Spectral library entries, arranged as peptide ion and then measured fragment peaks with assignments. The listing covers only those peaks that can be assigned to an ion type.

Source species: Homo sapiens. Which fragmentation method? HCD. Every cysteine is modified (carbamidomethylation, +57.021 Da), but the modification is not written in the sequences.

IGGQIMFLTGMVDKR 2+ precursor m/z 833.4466
* 120.0814	24 immonium F
* 159.0771	3 int. TG
* 171.1128	16 b(2)
* 175.1194	26 y(1)
* 186.0879	15 int. GQ
* 187.1443	4 int. LT-CO
* 197.1291	4 int. LT-H2O
* 215.1404	4 int. LT
* 217.1372	3 int. IM-CO
* 228.1347	11 b(3)
* 242.1510	5 int. QI
* 243.1098	30 int. GGQ
* 245.1346	6 int. IM
* 299.1725	4 int. GQI
* 303.2149	93 y(2)
* 328.1979	17 a(4)
* 339.1669	9 b(4)-NH3
* 356.1939	75 b(4)
* 392.2004	4 int. IMF
* 418.2407	5 y(3)
* 441.2821	15 a(5)
* 452.2517	5 b(5)-NH3
* 469.2817	17 b(5)
* 517.3087	4 y(4)
* 590.3069	3 y(10)-H2O 2+
* 648.3506	4 y(5)
* 705.3737	37 y(6)
* 747.3844	9 b(7)
* 748.3969	4 y(13) 2+
* 776.9031	11 y(14) 2+
* 806.4205	62 y(7)
* 824.4370	5 prec-H2O 2+
* 824.9393	9 prec-NH3 2+
* 901.4947	3 y(8)-H2O
* 919.5066	59 y(8)
* 1066.5753	100 y(9)
* 1197.6162	100 y(10)
* 1310.7001	29 y(11)
How sure: confident